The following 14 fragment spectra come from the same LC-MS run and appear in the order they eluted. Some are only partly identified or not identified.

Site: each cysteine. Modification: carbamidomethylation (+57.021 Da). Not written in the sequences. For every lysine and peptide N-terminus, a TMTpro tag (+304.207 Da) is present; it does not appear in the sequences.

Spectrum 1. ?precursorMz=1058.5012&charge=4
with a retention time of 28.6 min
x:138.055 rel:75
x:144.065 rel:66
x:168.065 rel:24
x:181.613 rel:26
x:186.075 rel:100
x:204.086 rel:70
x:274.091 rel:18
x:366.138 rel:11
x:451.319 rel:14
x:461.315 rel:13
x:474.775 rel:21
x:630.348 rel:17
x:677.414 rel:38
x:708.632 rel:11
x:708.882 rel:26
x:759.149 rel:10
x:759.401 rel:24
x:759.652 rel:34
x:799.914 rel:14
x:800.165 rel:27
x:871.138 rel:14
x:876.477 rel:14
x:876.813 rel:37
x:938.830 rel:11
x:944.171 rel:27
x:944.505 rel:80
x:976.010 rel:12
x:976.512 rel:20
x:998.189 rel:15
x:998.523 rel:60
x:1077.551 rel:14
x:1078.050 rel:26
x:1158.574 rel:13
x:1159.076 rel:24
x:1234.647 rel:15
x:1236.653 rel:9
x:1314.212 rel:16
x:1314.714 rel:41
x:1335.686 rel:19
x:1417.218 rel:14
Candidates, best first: no peptide assigned

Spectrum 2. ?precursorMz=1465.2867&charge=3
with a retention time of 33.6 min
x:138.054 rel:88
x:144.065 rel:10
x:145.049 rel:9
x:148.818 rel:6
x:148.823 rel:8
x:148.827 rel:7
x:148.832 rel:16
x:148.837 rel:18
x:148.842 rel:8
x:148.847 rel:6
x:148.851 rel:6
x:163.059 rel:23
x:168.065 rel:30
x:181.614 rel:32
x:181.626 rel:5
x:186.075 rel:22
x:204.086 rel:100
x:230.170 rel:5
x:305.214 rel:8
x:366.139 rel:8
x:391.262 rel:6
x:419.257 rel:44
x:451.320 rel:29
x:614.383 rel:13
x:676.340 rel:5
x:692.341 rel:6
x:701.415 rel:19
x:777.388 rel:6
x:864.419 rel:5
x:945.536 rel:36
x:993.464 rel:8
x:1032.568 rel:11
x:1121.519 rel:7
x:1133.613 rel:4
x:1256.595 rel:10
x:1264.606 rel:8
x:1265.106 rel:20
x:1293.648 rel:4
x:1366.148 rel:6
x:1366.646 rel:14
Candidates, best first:
* NPCTSEQN[+1864.6342]CTSPFSYK isolated at M+1 [0.90]
Chemical formula: C165[13C]14H284N26[15N]4O91S2
Bonds covered: 13 of 15
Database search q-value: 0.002
Residues whose order the peaks leave open: P2-C3, P12-F13
Assigned peaks: 138.054 (ox HexNAc fragment); 144.065 (ox HexNAc fragment); 168.065 (ox HexNAc-2H2O); 186.075 (ox HexNAc-H2O); 204.086 (ox HexNAc); 305.214 (whole tag); 366.139 (ox HexHexNAc); 391.262 (a1); 419.257 (b1); 451.320 (y1); 614.383 (y2); 676.340 (b3); 701.415 (y3); 777.388 (b4); 864.419 (b5); 945.536 (y5); 993.464 (b6); 1032.568 (y6); 1121.519 (b7); 1133.613 (y7); 1264.606 (Y0 2+); 1265.106 (Y0 2+ M+1); 1293.648 (y8); 1366.148 (Y1 2+); 1366.646 (Y1 2+ M+1)

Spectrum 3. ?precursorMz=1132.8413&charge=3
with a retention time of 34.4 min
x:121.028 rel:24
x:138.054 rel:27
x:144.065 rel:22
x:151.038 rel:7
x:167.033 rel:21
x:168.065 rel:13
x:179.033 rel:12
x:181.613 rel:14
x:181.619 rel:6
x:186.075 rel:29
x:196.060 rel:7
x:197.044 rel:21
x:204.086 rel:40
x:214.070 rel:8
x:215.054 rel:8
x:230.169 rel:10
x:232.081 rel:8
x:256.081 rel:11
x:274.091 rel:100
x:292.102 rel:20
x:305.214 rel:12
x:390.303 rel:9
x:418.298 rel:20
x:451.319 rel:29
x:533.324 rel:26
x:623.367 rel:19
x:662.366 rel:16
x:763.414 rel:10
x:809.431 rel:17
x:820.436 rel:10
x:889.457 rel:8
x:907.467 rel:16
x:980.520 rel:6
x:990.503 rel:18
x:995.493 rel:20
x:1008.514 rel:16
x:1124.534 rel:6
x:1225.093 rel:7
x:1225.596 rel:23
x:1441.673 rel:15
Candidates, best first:
* IDETGSTPGYEGEGEGDK with O-linked sugar of composition HexNAc1Hex1NeuAc2 (+947.323 Da) (unlocalised) [0.90]
Assigned peaks: 138.054 (ox HexNAc fragment); 144.065 (ox HexNAc fragment); 168.065 (ox HexNAc-2H2O); 186.075 (ox HexNAc-H2O); 204.086 (ox HexNAc); 274.091 (ox NeuAc-H2O); 292.102 (ox NeuAc); 305.214 (whole tag); 390.303 (a1); 418.298 (b1); 451.319 (y1); 533.324 (b2); 623.367 (y3); 662.366 (b3); 763.414 (b4); 809.431 (y5); 820.436 (b5); 889.457 (b6-H2O); 907.467 (b6); 980.520 (a7); 990.503 (b7-H2O); 995.493 (y7); 1008.514 (b7); 1124.534 (y8); 1225.093 (Y0 2+); 1441.673 (y11)

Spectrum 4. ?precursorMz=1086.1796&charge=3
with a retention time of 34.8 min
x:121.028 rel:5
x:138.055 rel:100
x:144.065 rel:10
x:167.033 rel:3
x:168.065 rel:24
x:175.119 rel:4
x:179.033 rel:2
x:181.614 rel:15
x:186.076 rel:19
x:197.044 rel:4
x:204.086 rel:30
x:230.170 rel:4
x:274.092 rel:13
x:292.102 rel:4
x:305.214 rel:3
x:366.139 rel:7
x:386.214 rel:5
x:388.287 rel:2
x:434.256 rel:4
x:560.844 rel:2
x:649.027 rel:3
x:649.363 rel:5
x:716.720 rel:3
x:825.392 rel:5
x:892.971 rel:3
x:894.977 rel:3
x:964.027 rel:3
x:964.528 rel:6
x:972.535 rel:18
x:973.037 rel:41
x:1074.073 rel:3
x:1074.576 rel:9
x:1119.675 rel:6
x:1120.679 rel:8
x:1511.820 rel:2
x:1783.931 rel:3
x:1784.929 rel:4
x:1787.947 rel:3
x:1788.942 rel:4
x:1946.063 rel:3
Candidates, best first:
* EFEDSTLKPNR with O-linked sugar of composition HexNAc2Hex2NeuAc2 (+1312.455 Da); the site is not settled [0.90]
Assigned peaks: 138.055 (ox HexNAc fragment); 144.065 (ox HexNAc fragment); 168.065 (ox HexNAc-2H2O); 175.119 (y1); 186.076 (ox HexNAc-H2O); 204.086 (ox HexNAc); 274.092 (ox NeuAc-H2O); 292.102 (ox NeuAc); 305.214 (whole tag); 366.139 (ox HexHexNAc); 386.214 (y3); 434.256 (b1); 825.392 (b4); 972.535 (Y0 2+); 973.037 (Y0 2+ M+1); 1074.073 (Y1 2+); 1119.675 (y7); 1120.679 (y7 M+1)

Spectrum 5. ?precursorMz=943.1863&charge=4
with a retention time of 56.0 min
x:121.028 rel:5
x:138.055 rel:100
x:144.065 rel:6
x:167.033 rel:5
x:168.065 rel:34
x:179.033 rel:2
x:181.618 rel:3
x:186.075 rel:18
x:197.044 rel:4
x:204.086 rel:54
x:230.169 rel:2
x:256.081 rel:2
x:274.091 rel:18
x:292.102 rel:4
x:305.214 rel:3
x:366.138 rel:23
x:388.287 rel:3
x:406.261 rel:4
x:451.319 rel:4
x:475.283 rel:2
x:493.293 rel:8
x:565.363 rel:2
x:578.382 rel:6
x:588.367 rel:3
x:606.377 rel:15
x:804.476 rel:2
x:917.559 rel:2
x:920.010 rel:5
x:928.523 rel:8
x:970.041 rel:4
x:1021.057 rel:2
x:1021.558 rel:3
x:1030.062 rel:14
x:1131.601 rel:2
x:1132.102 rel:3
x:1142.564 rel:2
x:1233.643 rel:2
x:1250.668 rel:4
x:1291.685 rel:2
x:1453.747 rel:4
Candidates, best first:
* TSIPTINMEN[+1913.6770]K [0.90]
Chemical formula: C141[13C]14H259N21[15N]4O78S
Bonds covered: 7 of 10
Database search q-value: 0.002
Residues whose order the peaks leave open: P4-T5, N7-E9
Assigned peaks: 138.055 (ox HexNAc fragment); 144.065 (ox HexNAc fragment); 168.065 (ox HexNAc-2H2O); 186.075 (ox HexNAc-H2O); 204.086 (ox HexNAc); 274.091 (ox NeuAc-H2O); 292.102 (ox NeuAc); 305.214 (whole tag); 366.138 (ox HexHexNAc); 406.261 (b1); 451.319 (y1); 475.283 (b2-H2O); 493.293 (b2); 565.363 (y2); 578.382 (a3); 588.367 (b3-H2O); 606.377 (b3); 804.476 (b5); 917.559 (b6); 928.523 (Y0 2+); 1030.062 (Y1 2+); 1131.601 (Y2 2+); 1132.102 (Y2 2+ M+1); 1233.643 (y8-NH3); 1250.668 (y8); 1291.685 (b9)

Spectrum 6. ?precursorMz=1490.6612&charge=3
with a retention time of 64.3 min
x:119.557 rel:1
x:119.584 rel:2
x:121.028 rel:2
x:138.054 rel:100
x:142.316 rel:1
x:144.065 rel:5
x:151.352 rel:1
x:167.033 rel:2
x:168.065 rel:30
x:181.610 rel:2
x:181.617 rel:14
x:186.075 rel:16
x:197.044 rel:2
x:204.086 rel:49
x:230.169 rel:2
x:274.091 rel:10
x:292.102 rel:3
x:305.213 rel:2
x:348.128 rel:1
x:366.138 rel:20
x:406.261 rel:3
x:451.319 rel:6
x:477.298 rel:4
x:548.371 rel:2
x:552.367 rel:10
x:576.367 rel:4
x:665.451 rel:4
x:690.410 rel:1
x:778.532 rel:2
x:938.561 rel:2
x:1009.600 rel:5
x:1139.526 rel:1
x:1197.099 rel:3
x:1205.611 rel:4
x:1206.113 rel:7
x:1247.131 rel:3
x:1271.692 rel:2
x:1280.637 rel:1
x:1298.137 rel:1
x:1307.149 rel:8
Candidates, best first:
* TAVNCSSDFDACLITK plus an N-glycan near 2060 Da; its composition is open [0.90]
Assigned peaks: 138.054 (ox HexNAc fragment); 144.065 (ox HexNAc fragment); 168.065 (ox HexNAc-2H2O); 186.075 (ox HexNAc-H2O); 204.086 (ox HexNAc); 274.091 (ox NeuAc-H2O); 292.102 (ox NeuAc); 305.213 (whole tag); 366.138 (ox HexHexNAc); 406.261 (b1); 451.319 (y1); 477.298 (b2); 548.371 (a3); 552.367 (y2); 576.367 (b3); 665.451 (y3); 690.410 (b4); 778.532 (y4); 938.561 (y5); 1009.600 (y6); 1139.526 (b8); 1205.611 (Y0 2+); 1206.113 (Y0 2+ M+1); 1271.692 (y8); 1307.149 (Y1 2+)

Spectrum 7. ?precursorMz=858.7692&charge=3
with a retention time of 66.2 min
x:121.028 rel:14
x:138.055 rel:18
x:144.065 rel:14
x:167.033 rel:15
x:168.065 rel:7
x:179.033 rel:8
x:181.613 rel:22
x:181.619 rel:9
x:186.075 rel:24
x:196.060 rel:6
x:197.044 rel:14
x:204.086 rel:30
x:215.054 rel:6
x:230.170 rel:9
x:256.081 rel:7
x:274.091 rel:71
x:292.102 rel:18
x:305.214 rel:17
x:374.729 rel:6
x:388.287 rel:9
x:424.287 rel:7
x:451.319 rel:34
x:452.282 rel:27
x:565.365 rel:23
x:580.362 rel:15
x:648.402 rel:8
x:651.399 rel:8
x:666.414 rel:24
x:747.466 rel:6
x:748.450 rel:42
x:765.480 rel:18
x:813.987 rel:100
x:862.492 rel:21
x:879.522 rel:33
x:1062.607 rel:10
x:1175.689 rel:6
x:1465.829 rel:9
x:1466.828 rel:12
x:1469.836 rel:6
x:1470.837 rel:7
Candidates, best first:
* FIT[+947.3230]VNPAEK [0.90]
Chemical formula: C99[13C]14H182N16[15N]4O46
Bonds covered: 8 of 8
Residues whose order the peaks leave open: none
Assigned peaks: 138.055 (ox HexNAc fragment); 144.065 (ox HexNAc fragment); 168.065 (ox HexNAc-2H2O); 186.075 (ox HexNAc-H2O); 204.086 (ox HexNAc); 274.091 (ox NeuAc-H2O); 292.102 (ox NeuAc); 305.214 (whole tag); 374.729 (y4 2+); 424.287 (a1); 451.319 (y1); 452.282 (b1); 565.365 (b2); 580.362 (y2); 648.402 (b3-H2O); 651.399 (y3); 666.414 (b3); 747.466 (b4-H2O); 748.450 (y4); 765.480 (b4); 813.987 (Y0 2+); 862.492 (y5); 879.522 (b5); 1062.607 (y7); 1175.689 (y8)

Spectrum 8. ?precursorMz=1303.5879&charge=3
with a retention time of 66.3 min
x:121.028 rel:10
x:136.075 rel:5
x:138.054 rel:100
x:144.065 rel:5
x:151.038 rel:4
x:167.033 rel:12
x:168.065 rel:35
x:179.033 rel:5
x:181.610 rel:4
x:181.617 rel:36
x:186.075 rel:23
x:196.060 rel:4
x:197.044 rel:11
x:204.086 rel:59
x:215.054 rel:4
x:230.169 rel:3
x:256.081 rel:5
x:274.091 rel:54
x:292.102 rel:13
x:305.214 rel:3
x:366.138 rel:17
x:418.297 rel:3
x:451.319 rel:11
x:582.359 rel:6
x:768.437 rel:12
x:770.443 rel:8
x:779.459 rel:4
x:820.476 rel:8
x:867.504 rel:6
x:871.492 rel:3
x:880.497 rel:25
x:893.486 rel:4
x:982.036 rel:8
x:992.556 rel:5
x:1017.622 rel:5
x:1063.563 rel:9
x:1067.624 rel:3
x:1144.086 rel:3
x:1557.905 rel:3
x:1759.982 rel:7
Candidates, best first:
* NATVVWMK plus an N-glycan near 2352 Da; its composition is open [0.90]
Assigned peaks: 138.054 (ox HexNAc fragment); 144.065 (ox HexNAc fragment); 168.065 (ox HexNAc-2H2O); 186.075 (ox HexNAc-H2O); 204.086 (ox HexNAc); 274.091 (ox NeuAc-H2O); 292.102 (ox NeuAc); 305.214 (whole tag); 366.138 (ox HexHexNAc); 451.319 (y1); 582.359 (y2); 768.437 (y3); 867.504 (y4); 880.497 (Y1 2+); 982.036 (Y2 2+); 1067.624 (y6); 1144.086 (Y4 2+); 1759.982 (Y1)

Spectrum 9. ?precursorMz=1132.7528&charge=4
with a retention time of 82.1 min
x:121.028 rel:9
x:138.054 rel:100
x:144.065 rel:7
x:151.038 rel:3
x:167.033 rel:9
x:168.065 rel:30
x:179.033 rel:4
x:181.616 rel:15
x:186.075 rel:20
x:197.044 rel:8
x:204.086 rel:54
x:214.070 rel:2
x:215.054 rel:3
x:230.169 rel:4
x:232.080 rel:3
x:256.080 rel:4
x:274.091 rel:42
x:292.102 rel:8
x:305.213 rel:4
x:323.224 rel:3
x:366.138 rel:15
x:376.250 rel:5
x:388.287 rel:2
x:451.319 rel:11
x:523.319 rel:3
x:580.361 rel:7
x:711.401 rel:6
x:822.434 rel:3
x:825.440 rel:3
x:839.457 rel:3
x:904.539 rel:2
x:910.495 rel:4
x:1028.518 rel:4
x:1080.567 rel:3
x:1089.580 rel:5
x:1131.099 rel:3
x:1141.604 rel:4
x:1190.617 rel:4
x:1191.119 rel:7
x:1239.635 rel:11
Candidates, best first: no peptide assigned

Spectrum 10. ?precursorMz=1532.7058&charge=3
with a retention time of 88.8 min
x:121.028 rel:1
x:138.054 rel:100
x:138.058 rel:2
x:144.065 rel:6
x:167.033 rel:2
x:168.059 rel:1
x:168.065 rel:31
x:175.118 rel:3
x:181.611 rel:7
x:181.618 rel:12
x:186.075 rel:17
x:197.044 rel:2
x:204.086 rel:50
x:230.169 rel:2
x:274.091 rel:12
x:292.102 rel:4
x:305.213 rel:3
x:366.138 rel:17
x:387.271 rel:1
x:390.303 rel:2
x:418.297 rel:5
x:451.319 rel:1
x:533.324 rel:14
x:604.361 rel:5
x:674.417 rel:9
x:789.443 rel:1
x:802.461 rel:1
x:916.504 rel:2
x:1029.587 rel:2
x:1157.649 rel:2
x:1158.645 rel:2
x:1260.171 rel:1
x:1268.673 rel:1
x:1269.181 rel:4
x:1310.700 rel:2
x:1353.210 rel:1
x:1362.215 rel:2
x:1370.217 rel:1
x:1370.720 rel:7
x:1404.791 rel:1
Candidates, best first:
* LDAPTNLQFVNETDSTVLVR plus an N-glycan near 2060 Da; its composition is open [0.90]
Assigned peaks: 138.054 (ox HexNAc fragment); 144.065 (ox HexNAc fragment); 168.065 (ox HexNAc-2H2O); 175.118 (y1); 186.075 (ox HexNAc-H2O); 204.086 (ox HexNAc); 274.091 (ox NeuAc-H2O); 292.102 (ox NeuAc); 305.213 (whole tag); 366.138 (ox HexHexNAc); 387.271 (y3); 390.303 (a1); 418.297 (b1); 533.324 (b2); 604.361 (b3); 674.417 (y6); 789.443 (y7); 802.461 (b5); 916.504 (b6); 1029.587 (b7); 1157.649 (b8); 1158.645 (b8 M+1); 1268.673 (Y0 2+); 1269.181 (Y0 2+ M+1); 1370.217 (Y1 2+)

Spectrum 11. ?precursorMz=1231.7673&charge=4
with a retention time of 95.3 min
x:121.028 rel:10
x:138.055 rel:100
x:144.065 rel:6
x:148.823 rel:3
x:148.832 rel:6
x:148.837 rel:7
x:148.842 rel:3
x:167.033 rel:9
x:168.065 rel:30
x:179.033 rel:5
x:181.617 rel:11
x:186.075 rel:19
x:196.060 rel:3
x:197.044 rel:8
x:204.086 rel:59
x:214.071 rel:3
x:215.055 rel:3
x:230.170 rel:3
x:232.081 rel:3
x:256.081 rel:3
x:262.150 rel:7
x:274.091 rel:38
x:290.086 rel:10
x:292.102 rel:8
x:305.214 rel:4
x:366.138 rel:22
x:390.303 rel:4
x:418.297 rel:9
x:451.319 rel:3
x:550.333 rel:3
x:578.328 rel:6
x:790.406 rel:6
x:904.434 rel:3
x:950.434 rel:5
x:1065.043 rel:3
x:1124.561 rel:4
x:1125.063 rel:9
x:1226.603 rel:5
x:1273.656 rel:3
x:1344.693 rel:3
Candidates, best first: no confident match

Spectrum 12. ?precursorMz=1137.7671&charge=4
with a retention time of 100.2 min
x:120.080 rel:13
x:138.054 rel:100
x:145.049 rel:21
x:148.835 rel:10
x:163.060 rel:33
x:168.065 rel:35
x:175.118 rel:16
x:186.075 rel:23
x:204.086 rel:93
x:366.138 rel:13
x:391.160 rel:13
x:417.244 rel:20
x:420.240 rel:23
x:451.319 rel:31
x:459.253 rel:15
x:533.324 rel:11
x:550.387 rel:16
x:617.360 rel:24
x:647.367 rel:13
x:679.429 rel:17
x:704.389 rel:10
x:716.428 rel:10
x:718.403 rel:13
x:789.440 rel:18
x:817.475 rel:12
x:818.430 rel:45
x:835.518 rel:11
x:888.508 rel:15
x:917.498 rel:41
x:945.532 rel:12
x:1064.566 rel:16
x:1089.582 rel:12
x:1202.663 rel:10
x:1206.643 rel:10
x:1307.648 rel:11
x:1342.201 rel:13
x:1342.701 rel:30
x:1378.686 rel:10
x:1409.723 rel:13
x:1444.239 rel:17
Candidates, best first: not identified

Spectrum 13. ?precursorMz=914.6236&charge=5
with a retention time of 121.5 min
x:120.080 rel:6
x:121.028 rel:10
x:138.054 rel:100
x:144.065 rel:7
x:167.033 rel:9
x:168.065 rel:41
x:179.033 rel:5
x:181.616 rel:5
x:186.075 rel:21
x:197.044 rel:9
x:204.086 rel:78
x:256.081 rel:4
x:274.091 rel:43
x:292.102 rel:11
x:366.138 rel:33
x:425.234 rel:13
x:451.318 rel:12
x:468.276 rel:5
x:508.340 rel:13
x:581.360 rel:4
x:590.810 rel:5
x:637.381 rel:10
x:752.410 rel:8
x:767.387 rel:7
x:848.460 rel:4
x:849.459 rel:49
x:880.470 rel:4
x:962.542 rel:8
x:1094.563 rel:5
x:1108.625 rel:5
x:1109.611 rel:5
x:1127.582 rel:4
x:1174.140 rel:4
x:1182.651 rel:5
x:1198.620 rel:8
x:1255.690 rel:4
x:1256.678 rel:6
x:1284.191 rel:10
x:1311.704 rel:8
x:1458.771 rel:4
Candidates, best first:
* YLGN[+2204.7724]ATAIFFLPDEGK [0.90]
Chemical formula: C183[13C]14H308N26[15N]4O91
Bonds covered: 10 of 15
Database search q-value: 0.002
Residues whose order the peaks leave open: G3-I8
Assigned peaks: 120.080 (Imm-F); 138.054 (ox HexNAc fragment); 144.065 (ox HexNAc fragment); 168.065 (ox HexNAc-2H2O); 186.075 (ox HexNAc-H2O); 204.086 (ox HexNAc); 274.091 (ox NeuAc-H2O); 292.102 (ox NeuAc); 366.138 (ox HexHexNAc); 425.234 (y5 2+); 451.318 (y1); 468.276 (b1); 508.340 (y2); 581.360 (b2); 637.381 (y3); 752.410 (y4); 849.459 (y5); 962.542 (y6); 1108.625 (b8); 1109.611 (y7); 1182.651 (Y0 2+); 1255.690 (b9); 1256.678 (y8); 1284.191 (Y1 2+)

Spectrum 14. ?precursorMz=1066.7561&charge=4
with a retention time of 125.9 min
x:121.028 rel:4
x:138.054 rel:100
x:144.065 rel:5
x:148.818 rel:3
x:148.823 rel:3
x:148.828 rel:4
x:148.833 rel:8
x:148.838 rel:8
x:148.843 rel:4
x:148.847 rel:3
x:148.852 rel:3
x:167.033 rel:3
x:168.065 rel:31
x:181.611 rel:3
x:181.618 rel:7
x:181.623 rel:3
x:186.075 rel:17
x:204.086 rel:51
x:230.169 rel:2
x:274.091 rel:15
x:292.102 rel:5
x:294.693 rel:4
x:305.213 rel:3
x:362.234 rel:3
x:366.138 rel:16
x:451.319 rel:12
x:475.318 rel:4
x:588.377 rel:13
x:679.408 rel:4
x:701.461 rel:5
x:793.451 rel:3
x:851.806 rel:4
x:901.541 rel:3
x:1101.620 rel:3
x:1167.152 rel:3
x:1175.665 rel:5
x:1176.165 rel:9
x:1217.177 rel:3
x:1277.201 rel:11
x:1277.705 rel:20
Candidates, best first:
* GLGFN[+1913.6770]LTELAEAEIHK [0.90]
Chemical formula: C167[13C]14H293N27[15N]4O84
Bonds covered: 9 of 15
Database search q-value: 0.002
Residues whose order the peaks leave open: G3-F4, L6-L9, A10-E11, A12-E13
Assigned peaks: 138.054 (ox HexNAc fragment); 144.065 (ox HexNAc fragment); 168.065 (ox HexNAc-2H2O); 186.075 (ox HexNAc-H2O); 204.086 (ox HexNAc); 274.091 (ox NeuAc-H2O); 292.102 (ox NeuAc); 294.693 (y2 2+); 305.213 (whole tag); 362.234 (b1); 366.138 (ox HexHexNAc); 451.319 (y1); 475.318 (b2); 588.377 (y2); 679.408 (b4); 701.461 (y3); 793.451 (b5); 851.806 (Y1 3+); 901.541 (y5); 1101.620 (y7); 1175.665 (Y0 2+); 1176.165 (Y0 2+ M+1); 1277.201 (Y1 2+); 1277.705 (Y1 2+ M+1)

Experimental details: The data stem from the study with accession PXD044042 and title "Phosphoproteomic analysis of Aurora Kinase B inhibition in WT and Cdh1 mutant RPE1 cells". Organism: Homo sapiens. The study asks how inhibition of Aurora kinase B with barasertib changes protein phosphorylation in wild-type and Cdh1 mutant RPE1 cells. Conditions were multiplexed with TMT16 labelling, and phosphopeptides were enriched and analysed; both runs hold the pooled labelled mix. Recorded for this sample: strain: RPE1; material: cells; tmt mix: wild type and Cdh1 mutant, barasertib and untreated. Digestion was done with trypsin. Instrument: Orbitrap Eclipse, HCD.